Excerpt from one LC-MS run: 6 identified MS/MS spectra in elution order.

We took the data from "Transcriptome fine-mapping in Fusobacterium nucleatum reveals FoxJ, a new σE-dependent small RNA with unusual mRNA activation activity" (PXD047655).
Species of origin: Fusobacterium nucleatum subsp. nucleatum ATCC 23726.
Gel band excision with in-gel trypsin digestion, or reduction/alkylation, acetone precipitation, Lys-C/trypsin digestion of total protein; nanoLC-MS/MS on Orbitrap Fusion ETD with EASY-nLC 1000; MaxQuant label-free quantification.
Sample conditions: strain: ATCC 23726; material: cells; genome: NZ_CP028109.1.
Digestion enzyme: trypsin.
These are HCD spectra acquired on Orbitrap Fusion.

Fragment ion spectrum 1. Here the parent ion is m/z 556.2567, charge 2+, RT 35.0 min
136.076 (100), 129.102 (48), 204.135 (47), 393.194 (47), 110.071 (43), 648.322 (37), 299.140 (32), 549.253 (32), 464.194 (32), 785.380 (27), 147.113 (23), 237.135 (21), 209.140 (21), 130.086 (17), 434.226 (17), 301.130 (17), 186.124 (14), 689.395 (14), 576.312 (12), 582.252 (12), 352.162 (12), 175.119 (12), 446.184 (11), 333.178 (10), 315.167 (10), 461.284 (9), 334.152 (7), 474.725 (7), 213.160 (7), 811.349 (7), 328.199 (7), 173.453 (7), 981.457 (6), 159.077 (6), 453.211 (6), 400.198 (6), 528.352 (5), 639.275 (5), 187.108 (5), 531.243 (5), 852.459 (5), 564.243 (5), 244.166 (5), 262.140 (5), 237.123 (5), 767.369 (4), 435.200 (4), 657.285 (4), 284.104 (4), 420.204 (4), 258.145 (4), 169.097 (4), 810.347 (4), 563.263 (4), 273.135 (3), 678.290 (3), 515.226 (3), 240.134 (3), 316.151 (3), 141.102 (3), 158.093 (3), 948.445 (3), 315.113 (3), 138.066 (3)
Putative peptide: YYHVDTEGK (almost certain)
PTMs: none | Calculated monoisotopic mass: 1110.4982 Da | Error: +0.6 ppm | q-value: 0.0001
Assignments:
136.076 (100) (immonium Y), 129.102 (48) (y1-18), 204.135 (47) (y2), 393.194 (47) (y7(2+)), 110.071 (43) (immonium H), 648.322 (37) (y6), 299.140 (32) (a2), 549.253 (32) (y5), 464.194 (32) (b3), 785.380 (27) (y7), 147.113 (23) (y1), 237.135 (21) (internal HV), 209.140 (21) (internal HV-28), 130.086 (17) (y1-17), 434.226 (17) (y4), 301.130 (17) (internal YH), 186.124 (14) (y2-18), 689.395 (14) (?), 576.312 (12) (?), 582.252 (12) (?), 352.162 (12) (internal HVD), 175.119 (12) (?), 446.184 (11) (b3-18), 333.178 (10) (y3), 315.167 (10) (y3-18), 461.284 (9) (?), 334.152 (7) (?), 474.725 (7) (y8(2+)), 213.160 (7) (?), 811.349 (7) (?), 328.199 (7) (?), 173.453 (7) (?), 981.457 (6) (?), 159.077 (6) (?), 453.211 (6) (internal HVDT), 400.198 (6) (internal YHV), 528.352 (5) (?), 639.275 (5) (?), 187.108 (5) (y2-17), 531.243 (5) (y5-18), 852.459 (5) (?), 564.243 (5) (?), 244.166 (5) (?), 262.140 (5) (?), 237.123 (5) (?), 767.369 (4) (y7-18), 435.200 (4) (?), 657.285 (4) (?), 284.104 (4) (?), 420.204 (4) (?), 258.145 (4) (?), 169.097 (4) (?), 810.347 (4) (?), 563.263 (4) (b4), 273.135 (3) (internal YH-28), 678.290 (3) (b5), 515.226 (3) (internal YHVD), 240.134 (3) (?), 316.151 (3) (y3-17), 141.102 (3) (?), 158.093 (3) (?), 948.445 (3) (y8), 315.113 (3) (?), 138.066 (3) (?)
Probable second peptide in the scan: VGTYIDSAKR (2+), giving y1 = 175.119, b3 = 258.145, y4 = 461.284, y5 = 576.312, y6 = 689.395, y7 = 852.459

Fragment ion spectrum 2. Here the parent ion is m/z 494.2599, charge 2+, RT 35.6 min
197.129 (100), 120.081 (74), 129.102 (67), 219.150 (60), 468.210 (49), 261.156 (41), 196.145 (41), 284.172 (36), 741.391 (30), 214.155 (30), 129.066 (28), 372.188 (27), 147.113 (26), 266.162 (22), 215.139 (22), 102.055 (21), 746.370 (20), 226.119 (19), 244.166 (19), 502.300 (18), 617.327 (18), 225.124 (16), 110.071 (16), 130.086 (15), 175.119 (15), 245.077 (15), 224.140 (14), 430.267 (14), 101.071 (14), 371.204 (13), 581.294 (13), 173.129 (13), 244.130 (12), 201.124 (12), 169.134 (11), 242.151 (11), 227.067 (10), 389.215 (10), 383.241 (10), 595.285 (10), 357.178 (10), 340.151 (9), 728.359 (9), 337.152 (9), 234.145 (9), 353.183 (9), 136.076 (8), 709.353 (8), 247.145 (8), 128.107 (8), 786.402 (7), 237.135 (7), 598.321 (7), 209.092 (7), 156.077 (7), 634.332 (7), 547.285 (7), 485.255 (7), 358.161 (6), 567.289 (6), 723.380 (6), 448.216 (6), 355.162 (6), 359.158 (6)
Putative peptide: QIEDLQNK (almost certain)
PTMs: none | Calculated monoisotopic mass: 986.5033 Da | Error: +2.0 ppm | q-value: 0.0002
Assignments:
197.129 (100) (?), 120.081 (74) (?), 129.102 (67) (y1-18), 219.150 (60) (?), 468.210 (49) (b4-18), 261.156 (41) (y2), 196.145 (41) (?), 284.172 (36) (?), 741.391 (30) (?), 214.155 (30) (a2), 129.066 (28) (?), 372.188 (27) (y3-17), 147.113 (26) (y1), 266.162 (22) (?), 215.139 (22) (?), 102.055 (21) (immonium E), 746.370 (20) (y6), 226.119 (19) (?), 244.166 (19) (?), 502.300 (18) (y4), 617.327 (18) (y5), 225.124 (16) (b2-17), 110.071 (16) (?), 130.086 (15) (y1-17), 175.119 (15) (?), 245.077 (15) (?), 224.140 (14) (b2-18), 430.267 (14) (?), 101.071 (14) (a1), 371.204 (13) (y3-18), 581.294 (13) (b5-18), 173.129 (13) (?), 244.130 (12) (y2-17), 201.124 (12) (?), 169.134 (11) (?), 242.151 (11) (b2), 227.067 (10) (?), 389.215 (10) (y3), 383.241 (10) (?), 595.285 (10) (?), 357.178 (10) (internal DLQ), 340.151 (9) (internal IED-18), 728.359 (9) (y6-18), 337.152 (9) (?), 234.145 (9) (?), 353.183 (9) (b3-18), 136.076 (8) (?), 709.353 (8) (b6-18), 247.145 (8) (?), 128.107 (8) (?), 786.402 (7) (?), 237.135 (7) (?), 598.321 (7) (?), 209.092 (7) (?), 156.077 (7) (?), 634.332 (7) (?), 547.285 (7) (?), 485.255 (7) (precursor-18(2+)), 358.161 (6) (internal IED), 567.289 (6) (?), 723.380 (6) (?), 448.216 (6) (?), 355.162 (6) (?), 359.158 (6) (?)

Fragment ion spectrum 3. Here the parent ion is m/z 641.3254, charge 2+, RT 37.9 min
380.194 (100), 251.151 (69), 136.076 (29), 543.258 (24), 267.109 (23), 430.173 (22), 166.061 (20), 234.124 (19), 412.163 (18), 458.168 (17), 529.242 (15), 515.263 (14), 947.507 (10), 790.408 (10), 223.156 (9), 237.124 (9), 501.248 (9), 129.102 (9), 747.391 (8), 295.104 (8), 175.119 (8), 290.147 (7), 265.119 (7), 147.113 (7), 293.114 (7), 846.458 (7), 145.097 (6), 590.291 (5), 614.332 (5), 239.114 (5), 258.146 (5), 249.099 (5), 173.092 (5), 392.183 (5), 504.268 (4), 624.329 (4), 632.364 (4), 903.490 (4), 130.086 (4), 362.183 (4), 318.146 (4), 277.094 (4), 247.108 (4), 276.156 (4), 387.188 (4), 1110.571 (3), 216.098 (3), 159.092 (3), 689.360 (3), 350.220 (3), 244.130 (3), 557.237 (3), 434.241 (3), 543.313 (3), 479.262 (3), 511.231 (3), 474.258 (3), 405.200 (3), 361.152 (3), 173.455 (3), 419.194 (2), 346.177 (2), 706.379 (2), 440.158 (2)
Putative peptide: YSQITVGKDDR (highly likely)
PTMs: none | Calculated monoisotopic mass: 1280.6361 Da | Error: +0.1 ppm | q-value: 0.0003
Assignments:
380.194 (100) (?), 251.151 (69) (?), 136.076 (29) (immonium Y), 543.258 (24) (?), 267.109 (23) (?), 430.173 (22) (?), 166.061 (20) (?), 234.124 (19) (?), 412.163 (18) (?), 458.168 (17) (?), 529.242 (15) (?), 515.263 (14) (y4-18), 947.507 (10) (?), 790.408 (10) (y7), 223.156 (9) (?), 237.124 (9) (?), 501.248 (9) (?), 129.102 (9) (?), 747.391 (8) (?), 295.104 (8) (?), 175.119 (8) (y1), 290.147 (7) (y2), 265.119 (7) (?), 147.113 (7) (?), 293.114 (7) (?), 846.458 (7) (?), 145.097 (6) (?), 590.291 (5) (y5), 614.332 (5) (?), 239.114 (5) (?), 258.146 (5) (?), 249.099 (5) (?), 173.092 (5) (?), 392.183 (5) (?), 504.268 (4) (?), 624.329 (4) (?), 632.364 (4) (?), 903.490 (4) (y8), 130.086 (4) (?), 362.183 (4) (?), 318.146 (4) (?), 277.094 (4) (?), 247.108 (4) (?), 276.156 (4) (?), 387.188 (4) (?), 1110.571 (3) (?), 216.098 (3) (?), 159.092 (3) (?), 689.360 (3) (y6), 350.220 (3) (?), 244.130 (3) (?), 557.237 (3) (?), 434.241 (3) (?), 543.313 (3) (?), 479.262 (3) (?), 511.231 (3) (?), 474.258 (3) (?), 405.200 (3) (?), 361.152 (3) (b3-18), 173.455 (3) (?), 419.194 (2) (?), 346.177 (2) (?), 706.379 (2) (?), 440.158 (2) (?)

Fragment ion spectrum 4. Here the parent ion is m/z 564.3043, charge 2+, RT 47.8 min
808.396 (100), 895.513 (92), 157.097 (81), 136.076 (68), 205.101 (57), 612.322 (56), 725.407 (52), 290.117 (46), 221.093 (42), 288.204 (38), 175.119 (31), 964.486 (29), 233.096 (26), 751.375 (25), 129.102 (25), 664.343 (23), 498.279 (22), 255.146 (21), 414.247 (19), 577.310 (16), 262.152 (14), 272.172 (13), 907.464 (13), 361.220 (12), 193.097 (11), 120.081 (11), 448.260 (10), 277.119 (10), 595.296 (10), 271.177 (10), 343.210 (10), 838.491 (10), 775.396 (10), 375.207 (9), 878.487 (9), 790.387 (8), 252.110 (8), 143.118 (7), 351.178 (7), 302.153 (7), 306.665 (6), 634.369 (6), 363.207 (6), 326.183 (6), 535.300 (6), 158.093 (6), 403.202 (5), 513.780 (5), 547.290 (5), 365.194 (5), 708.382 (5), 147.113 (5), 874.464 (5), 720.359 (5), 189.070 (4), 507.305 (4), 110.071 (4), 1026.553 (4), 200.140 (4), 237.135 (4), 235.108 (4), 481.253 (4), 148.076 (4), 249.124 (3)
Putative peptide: TMGLINHVSR (almost certain)
PTMs: none | Calculated monoisotopic mass: 1126.5917 Da | Error: +2.1 ppm | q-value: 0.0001
Assignments:
808.396 (100) (?), 895.513 (92) (y8), 157.097 (81) (?), 136.076 (68) (?), 205.101 (57) (a2), 612.322 (56) (y5), 725.407 (52) (y6), 290.117 (46) (b3), 221.093 (42) (?), 288.204 (38) (?), 175.119 (31) (y1), 964.486 (29) (?), 233.096 (26) (b2), 751.375 (25) (?), 129.102 (25) (?), 664.343 (23) (?), 498.279 (22) (y4), 255.146 (21) (?), 414.247 (19) (?), 577.310 (16) (?), 262.152 (14) (y2), 272.172 (13) (?), 907.464 (13) (?), 361.220 (12) (y3), 193.097 (11) (?), 120.081 (11) (?), 448.260 (10) (y8(2+)), 277.119 (10) (?), 595.296 (10) (y5-17), 271.177 (10) (?), 343.210 (10) (y3-18), 838.491 (10) (y7), 775.396 (10) (?), 375.207 (9) (a4), 878.487 (9) (y8-17), 790.387 (8) (?), 252.110 (8) (internal NH), 143.118 (7) (?), 351.178 (7) (internal NHV), 302.153 (7) (internal MGL), 306.665 (6) (y5(2+)), 634.369 (6) (?), 363.207 (6) (y6(2+)), 326.183 (6) (?), 535.300 (6) (?), 158.093 (6) (y1-17), 403.202 (5) (b4), 513.780 (5) (y9(2+)), 547.290 (5) (?), 365.194 (5) (internal INH), 708.382 (5) (y6-17), 147.113 (5) (?), 874.464 (5) (?), 720.359 (5) (?), 189.070 (4) (internal MG), 507.305 (4) (?), 110.071 (4) (immonium H), 1026.553 (4) (y9), 200.140 (4) (?), 237.135 (4) (internal HV), 235.108 (4) (?), 481.253 (4) (y4-17), 148.076 (4) (?), 249.124 (3) (?)
Probable second peptide in the scan: YGVGSSYAAPR (2+), giving b2 = 221.093, y2 = 272.172, y4 = 414.247, y5 = 577.310, y6 = 664.343, y7 = 751.375, y8 = 808.396, y9 = 907.464, y10 = 964.486

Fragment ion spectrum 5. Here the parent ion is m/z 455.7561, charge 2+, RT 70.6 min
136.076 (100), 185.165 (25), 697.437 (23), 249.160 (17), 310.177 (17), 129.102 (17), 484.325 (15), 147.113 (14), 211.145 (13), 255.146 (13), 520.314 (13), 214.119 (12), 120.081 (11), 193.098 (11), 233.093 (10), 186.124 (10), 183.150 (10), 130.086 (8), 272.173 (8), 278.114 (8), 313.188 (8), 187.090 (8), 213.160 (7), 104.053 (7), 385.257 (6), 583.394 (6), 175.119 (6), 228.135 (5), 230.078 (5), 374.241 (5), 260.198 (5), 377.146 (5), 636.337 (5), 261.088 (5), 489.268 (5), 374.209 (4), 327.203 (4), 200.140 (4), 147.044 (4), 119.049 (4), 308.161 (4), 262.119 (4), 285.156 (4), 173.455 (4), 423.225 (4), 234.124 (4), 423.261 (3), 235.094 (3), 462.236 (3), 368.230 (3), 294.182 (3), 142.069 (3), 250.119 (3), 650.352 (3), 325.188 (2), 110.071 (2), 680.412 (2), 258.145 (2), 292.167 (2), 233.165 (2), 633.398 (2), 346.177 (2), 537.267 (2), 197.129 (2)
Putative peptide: YNLPLYK (almost certain)
PTMs: none | Calculated monoisotopic mass: 909.4960 Da | Error: +1.8 ppm | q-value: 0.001
Assignments:
136.076 (100) (immonium Y), 185.165 (25) (?), 697.437 (23) (?), 249.160 (17) (?), 310.177 (17) (y2), 129.102 (17) (y1-18), 484.325 (15) (?), 147.113 (14) (y1), 211.145 (13) (?), 255.146 (13) (?), 520.314 (13) (y4), 214.119 (12) (?), 120.081 (11) (?), 193.098 (11) (?), 233.093 (10) (?), 186.124 (10) (?), 183.150 (10) (?), 130.086 (8) (y1-17), 272.173 (8) (?), 278.114 (8) (b2), 313.188 (8) (?), 187.090 (8) (?), 213.160 (7) (?), 104.053 (7) (?), 385.257 (6) (?), 583.394 (6) (?), 175.119 (6) (?), 228.135 (5) (?), 230.078 (5) (?), 374.241 (5) (?), 260.198 (5) (?), 377.146 (5) (?), 636.337 (5) (?), 261.088 (5) (b2-17), 489.268 (5) (?), 374.209 (4) (internal PLY), 327.203 (4) (?), 200.140 (4) (?), 147.044 (4) (?), 119.049 (4) (?), 308.161 (4) (?), 262.119 (4) (?), 285.156 (4) (?), 173.455 (4) (?), 423.225 (4) (?), 234.124 (4) (?), 423.261 (3) (y3), 235.094 (3) (?), 462.236 (3) (?), 368.230 (3) (?), 294.182 (3) (?), 142.069 (3) (?), 250.119 (3) (a2), 650.352 (3) (?), 325.188 (2) (internal NLP), 110.071 (2) (?), 680.412 (2) (?), 258.145 (2) (?), 292.167 (2) (y2-18), 233.165 (2) (?), 633.398 (2) (y5), 346.177 (2) (?), 537.267 (2) (?), 197.129 (2) (?)
Probable second peptide in the scan: LVNVVLPR (2+), giving y1 = 175.119, b2 = 213.160, y2 = 272.173, b3 = 327.203, y3 = 385.257, y4 = 484.325, y5 = 583.394, y6 = 697.437

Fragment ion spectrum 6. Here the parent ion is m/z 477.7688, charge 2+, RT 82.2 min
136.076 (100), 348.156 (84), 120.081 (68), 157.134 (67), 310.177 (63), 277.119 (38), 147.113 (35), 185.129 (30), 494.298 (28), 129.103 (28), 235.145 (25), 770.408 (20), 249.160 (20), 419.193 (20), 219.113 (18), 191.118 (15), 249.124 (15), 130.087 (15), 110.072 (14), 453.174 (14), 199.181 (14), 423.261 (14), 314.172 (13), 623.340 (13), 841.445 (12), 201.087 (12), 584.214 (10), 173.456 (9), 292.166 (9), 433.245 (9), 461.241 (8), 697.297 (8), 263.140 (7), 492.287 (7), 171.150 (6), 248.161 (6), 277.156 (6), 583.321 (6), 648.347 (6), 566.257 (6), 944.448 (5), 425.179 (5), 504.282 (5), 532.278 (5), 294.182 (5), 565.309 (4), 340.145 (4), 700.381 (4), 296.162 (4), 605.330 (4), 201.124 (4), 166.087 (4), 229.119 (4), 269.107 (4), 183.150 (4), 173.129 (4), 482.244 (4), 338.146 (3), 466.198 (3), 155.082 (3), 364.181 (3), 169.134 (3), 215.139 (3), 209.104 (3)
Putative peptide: LAFEALYK (almost certain)
PTMs: none | Calculated monoisotopic mass: 953.5222 Da | Error: +0.9 ppm | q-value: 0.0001
Assignments:
136.076 (100) (immonium Y), 348.156 (84) (internal AFE), 120.081 (68) (immonium F), 157.134 (67) (a2), 310.177 (63) (y2), 277.119 (38) (internal FE), 147.113 (35) (y1), 185.129 (30) (b2), 494.298 (28) (y4), 129.103 (28) (y1-18), 235.145 (25) (?), 770.408 (20) (y6), 249.160 (20) (internal LY-28), 419.193 (20) (internal AFEA), 219.113 (18) (internal AF), 191.118 (15) (internal AF-28), 249.124 (15) (internal FE-28), 130.087 (15) (y1-17), 110.072 (14) (?), 453.174 (14) (?), 199.181 (14) (?), 423.261 (14) (y3), 314.172 (13) (internal EAL), 623.340 (13) (y5), 841.445 (12) (y7), 201.087 (12) (internal EA), 584.214 (10) (?), 173.456 (9) (?), 292.166 (9) (y2-18), 433.245 (9) (a4), 461.241 (8) (b4), 697.297 (8) (?), 263.140 (7) (?), 492.287 (7) (?), 171.150 (6) (?), 248.161 (6) (?), 277.156 (6) (internal LY), 583.321 (6) (?), 648.347 (6) (?), 566.257 (6) (?), 944.448 (5) (?), 425.179 (5) (?), 504.282 (5) (a5), 532.278 (5) (b5), 294.182 (5) (?), 565.309 (4) (?), 340.145 (4) (?), 700.381 (4) (?), 296.162 (4) (internal EAL-18), 605.330 (4) (y5-18), 201.124 (4) (?), 166.087 (4) (?), 229.119 (4) (?), 269.107 (4) (?), 183.150 (4) (?), 173.129 (4) (?), 482.244 (4) (?), 338.146 (3) (?), 466.198 (3) (?), 155.082 (3) (?), 364.181 (3) (?), 169.134 (3) (?), 215.139 (3) (?), 209.104 (3) (?)